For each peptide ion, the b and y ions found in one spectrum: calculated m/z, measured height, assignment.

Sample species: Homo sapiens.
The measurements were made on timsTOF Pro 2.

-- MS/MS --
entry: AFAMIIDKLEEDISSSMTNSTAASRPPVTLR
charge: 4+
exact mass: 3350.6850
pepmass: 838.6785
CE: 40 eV
| mz | rel. int. % | assignment |
| :-: | :-: | :-: |
| 290.150 | 30 | b3 |
| 421.190 | 41 | b4 |
| 534.274 | 29 | b5 |
| 534.320 | 22 | y10^2+ |
| 566.807 | 42 | b10^2+ |
| 584.844 | 19 | y11^2+ |
| 628.359 | 16 | y12^2+ |
| 631.328 | 25 | b11^2+ |
| 647.359 | 25 | b6 |
| 682.425 | 2 | y6 |
| 685.381 | 46 | y13^2+ |
| 688.842 | 33 | b12^2+ |
| 735.905 | 63 | y14^2+ |
| 745.384 | 22 | b13^2+ |
| 762.385 | 24 | b7 |
| 788.900 | 9 | b14^2+ |
| 801.425 | 18 | y15^2+ |
| 844.941 | 87 | y16^2+ |
| 875.932 | 2 | b16^2+ |
| 888.457 | 28 | y17^2+ |
| 890.480 | 8 | b8 |
| 925.558 | 15 | y8 |
| 931.973 | 100 | y18^2+ |
| 988.515 | 36 | y19^2+ |
| 1003.565 | 14 | b9 |
| 1046.029 | 16 | y20^2+ |
| 1048.998 | 8 | b19^2+ |
| 1110.550 | 23 | y21^2+ |
| 1132.607 | 15 | b10 |
| 1175.071 | 23 | y22^2+ |
| 1178.556 | 16 | b22^2+ |
| 1231.613 | 18 | y23^2+ |
| 1261.650 | 12 | b11 |
| 1295.661 | 22 | y24^2+ |
| 1353.174 | 17 | y25^2+ |
| 1376.677 | 19 | b12 |
| 1489.761 | 12 | b13 |
| 1576.793 | 18 | b14 |

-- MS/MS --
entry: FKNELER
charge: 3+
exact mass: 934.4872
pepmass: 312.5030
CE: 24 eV
| mz | rel. int. % | assignment |
| :-: | :-: | :-: |
| 304.162 | 88 | y2 |
| 390.214 | 100 | b3 |
| 417.246 | 89 | y3 |
| 546.288 | 97 | y4 |
| 660.331 | 47 | y5 |

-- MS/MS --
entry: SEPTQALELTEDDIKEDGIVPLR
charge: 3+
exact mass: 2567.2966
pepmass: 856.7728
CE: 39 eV
| mz | rel. int. % | assignment |
| :-: | :-: | :-: |
| 217.082 | 29 | b2 |
| 314.135 | 27 | b3 |
| 385.256 | 44 | y3 |
| 484.324 | 35 | y4 |
| 513.801 | 27 | y9^2+ |
| 543.241 | 25 | b5 |
| 614.278 | 26 | b6 |
| 654.430 | 33 | y6 |
| 685.370 | 31 | y12^2+ |
| 727.362 | 24 | b7 |
| 749.891 | 28 | y13^2+ |
| 769.457 | 25 | y7 |
| 800.415 | 21 | y14^2+ |
| 856.405 | 15 | b8 |
| 856.957 | 24 | y15^2+ |
| 898.499 | 20 | y8 |
| 921.478 | 47 | y16^2+ |
| 978.020 | 38 | y17^2+ |
| 1013.539 | 42 | y18^2+ |
| 1026.594 | 4 | y9 |
| 1077.568 | 29 | y19^2+ |
| 1128.092 | 38 | y20^2+ |
| 1176.618 | 100 | y21^2+ |

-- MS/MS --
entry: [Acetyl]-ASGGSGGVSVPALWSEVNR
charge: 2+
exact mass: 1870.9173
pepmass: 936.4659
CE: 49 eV
| mz | rel. int. % | assignment |
| :-: | :-: | :-: |
| 289.162 | 50 | y2 |
| 315.130 | 44 | b4 |
| 388.230 | 30 | y3 |
| 402.162 | 50 | b5 |
| 459.183 | 36 | b6 |
| 516.205 | 29 | b7 |
| 604.305 | 31 | y5 |
| 615.273 | 38 | b8 |
| 702.305 | 24 | b9 |
| 790.384 | 100 | y6 |
| 801.374 | 31 | b10 |
| 903.468 | 19 | y7 |
| 1071.558 | 91 | y9 |
| 1170.627 | 4 | y10 |
| 1257.659 | 25 | y11 |
| 1356.727 | 24 | y12 |
| 1413.749 | 44 | y13 |
| 1470.770 | 23 | y14 |
| 1557.802 | 34 | y15 |
| 1614.823 | 11 | y16 |

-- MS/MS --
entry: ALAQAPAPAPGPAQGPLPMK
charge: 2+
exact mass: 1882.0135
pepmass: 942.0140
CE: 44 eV
| mz | rel. int. % | assignment |
| :-: | :-: | :-: |
| 256.166 | 52 | b3 |
| 375.206 | 99 | y3 |
| 384.224 | 52 | b4 |
| 455.261 | 100 | b5 |
| 552.314 | 42 | b6 |
| 585.343 | 37 | y5 |
| 623.351 | 61 | b7 |
| 642.364 | 37 | y6 |
| 720.404 | 26 | b8 |
| 770.423 | 35 | y7 |
| 791.441 | 44 | b9 |
| 841.460 | 27 | y8 |
| 938.513 | 52 | y9 |
| 1092.587 | 50 | y11 |
| 1113.605 | 41 | b13 |
| 1163.624 | 14 | y12 |
| 1241.664 | 88 | b14 |
| 1260.677 | 50 | y13 |
| 1428.767 | 29 | y15 |

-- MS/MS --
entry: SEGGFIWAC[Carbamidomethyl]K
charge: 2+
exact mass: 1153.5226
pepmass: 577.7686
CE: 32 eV
| mz | rel. int. % | assignment |
| :-: | :-: | :-: |
| 307.143 | 36 | y2 |
| 378.181 | 62 | y3 |
| 478.193 | 46 | b5 |
| 564.260 | 75 | y4 |
| 591.277 | 37 | b6 |
| 677.344 | 46 | y5 |
| 777.357 | 23 | b7 |
| 824.412 | 19 | y6 |
| 848.394 | 23 | b8 |
| 881.434 | 36 | y7 |
| 938.455 | 100 | y8 |
| 1067.498 | 23 | y9 |

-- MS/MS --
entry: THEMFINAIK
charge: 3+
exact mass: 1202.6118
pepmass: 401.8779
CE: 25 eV
| mz | rel. int. % | assignment |
| :-: | :-: | :-: |
| 239.114 | 91 | b2 |
| 260.197 | 41 | y2 |
| 331.234 | 58 | y3 |
| 368.156 | 34 | b3 |
| 445.277 | 21 | y4 |
| 499.197 | 100 | b4 |
| 558.361 | 17 | y5 |
| 646.265 | 66 | b5 |
| 705.429 | 57 | y6 |
| 759.349 | 38 | b6 |
| 944.429 | 41 | b8 |

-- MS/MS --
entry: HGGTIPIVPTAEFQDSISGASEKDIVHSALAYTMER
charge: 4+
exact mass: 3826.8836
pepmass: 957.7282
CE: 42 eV
| mz | rel. int. % | assignment |
| :-: | :-: | :-: |
| 466.241 | 44 | b5 |
| 487.277 | 43 | b10^2+ |
| 589.785 | 19 | y10^2+ |
| 660.851 | 61 | b13^2+ |
| 676.378 | 61 | b7 |
| 695.861 | 100 | y12^2+ |
| 699.313 | 30 | y5 |
| 753.375 | 40 | y13^2+ |
| 770.350 | 53 | y6 |
| 775.446 | 47 | b8 |
| 782.394 | 45 | b15^2+ |
| 881.943 | 30 | y15^2+ |
| 883.434 | 29 | y7 |
| 925.459 | 39 | y16^2+ |
| 954.471 | 62 | y8 |
| 954.479 | 45 | b19^2+ |
| 989.489 | 27 | y18^2+ |
| 989.997 | 51 | b20^2+ |
| 1033.005 | 41 | y19^2+ |
| 1033.513 | 31 | b21^2+ |
| 1041.503 | 36 | y9 |
| 1044.584 | 20 | b11 |
| 1089.547 | 55 | y20^2+ |
| 1133.063 | 38 | y21^2+ |
| 1173.626 | 20 | b12 |
| 1178.562 | 49 | y10 |
| 1190.576 | 6 | y22^2+ |
| 1276.137 | 42 | b25^2+ |
| 1325.672 | 41 | b26^2+ |
| 1328.140 | 27 | y24^2+ |
| 1392.661 | 54 | y25^2+ |
| 1428.179 | 42 | y26^2+ |
| 1650.812 | 12 | b16 |

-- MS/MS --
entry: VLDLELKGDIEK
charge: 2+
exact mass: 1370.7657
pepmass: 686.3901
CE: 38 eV
| mz | rel. int. % | assignment |
| :-: | :-: | :-: |
| 213.160 | 48 | b2 |
| 276.155 | 38 | y2 |
| 328.187 | 69 | b3 |
| 389.239 | 39 | y3 |
| 441.271 | 29 | b4 |
| 504.266 | 16 | y4 |
| 561.288 | 46 | y5 |
| 570.313 | 72 | b5 |
| 683.397 | 32 | b6 |
| 689.383 | 72 | y6 |
| 802.467 | 72 | y7 |
| 811.492 | 18 | b7 |
| 868.514 | 28 | b8 |
| 931.509 | 100 | y8 |
| 983.541 | 61 | b9 |
| 1044.594 | 42 | y9 |
| 1096.625 | 26 | b10 |
| 1159.620 | 50 | y10 |
| 1225.667 | 13 | b11 |
| 1272.705 | 17 | y11 |